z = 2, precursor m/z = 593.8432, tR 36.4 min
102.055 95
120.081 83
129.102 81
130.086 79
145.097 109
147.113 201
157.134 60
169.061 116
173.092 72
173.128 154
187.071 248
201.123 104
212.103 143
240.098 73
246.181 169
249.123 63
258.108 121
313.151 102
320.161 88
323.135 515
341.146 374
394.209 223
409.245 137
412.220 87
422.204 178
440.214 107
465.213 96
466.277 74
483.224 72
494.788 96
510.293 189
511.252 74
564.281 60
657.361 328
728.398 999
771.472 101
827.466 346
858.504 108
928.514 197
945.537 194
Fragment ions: y1 147.113; y9 771.472; y10 858.504; y11 945.537; y1-H2O 129.102; y1-NH3 130.086; y11-NH3 928.514
Assignment: AGISSGAAVAAALK, 0.90
Cleavages seen: 4 of 13 | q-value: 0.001 | Observed mass: 1185.672 Da

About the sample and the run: Proteolytic enzyme: trypsin. Instrument: Orbitrap Exploris 480 (fragmentation by HCD).